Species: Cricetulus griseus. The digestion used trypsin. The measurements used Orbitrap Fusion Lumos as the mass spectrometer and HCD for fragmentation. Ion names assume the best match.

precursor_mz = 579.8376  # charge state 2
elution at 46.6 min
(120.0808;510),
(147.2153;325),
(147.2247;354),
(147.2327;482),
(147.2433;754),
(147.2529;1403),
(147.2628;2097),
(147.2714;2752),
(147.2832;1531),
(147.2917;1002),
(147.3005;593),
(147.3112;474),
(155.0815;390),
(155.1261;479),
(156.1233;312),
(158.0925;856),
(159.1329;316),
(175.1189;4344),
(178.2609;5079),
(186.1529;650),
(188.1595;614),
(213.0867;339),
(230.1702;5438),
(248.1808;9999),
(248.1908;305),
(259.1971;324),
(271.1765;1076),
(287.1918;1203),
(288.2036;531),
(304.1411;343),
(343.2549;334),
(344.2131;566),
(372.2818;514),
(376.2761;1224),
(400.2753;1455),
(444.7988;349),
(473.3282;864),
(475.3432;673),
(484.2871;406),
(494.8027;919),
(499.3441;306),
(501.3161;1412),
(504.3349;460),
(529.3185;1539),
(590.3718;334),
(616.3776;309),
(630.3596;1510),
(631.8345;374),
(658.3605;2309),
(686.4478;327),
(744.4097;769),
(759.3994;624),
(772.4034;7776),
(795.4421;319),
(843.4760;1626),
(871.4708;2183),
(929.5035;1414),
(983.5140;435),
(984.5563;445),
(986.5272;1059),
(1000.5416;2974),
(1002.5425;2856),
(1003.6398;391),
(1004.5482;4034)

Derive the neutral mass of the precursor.
1157.661 Da. Working: subtract the proton mass 1.00728 from the m/z, then multiply by 2.

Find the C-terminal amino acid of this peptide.
Residue: arginine (R).

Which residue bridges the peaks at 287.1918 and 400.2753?
The peaks are 113.0835 apart, matching leucine or isoleucine (L/I) with residue mass 113.0841.

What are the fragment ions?
175.12	y1 +R
288.20	y2 +L
501.32	y4 +NV
630.36	y5 +E
759.40	y6 +E
287.19	b1 +[+229.1629]-G
400.28	b2 +I
529.32	b3 +E
658.36	b4 +E
772.40	b5 +N
871.47	b6 +V
984.56	b7 +L
158.09	y1-NH3
271.18	y2-NH3
484.29	y4-NH3
259.20	a1
372.28	a2
744.41	a5
843.48	a6
230.17	whole tag

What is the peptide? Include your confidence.
[+229.1629]-GIEENVLR
How sure: confident
Alternative assignments: nothing close

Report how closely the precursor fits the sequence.
The theoretical value, m/z 579.8376, yields a relative error of -0.1 ppm.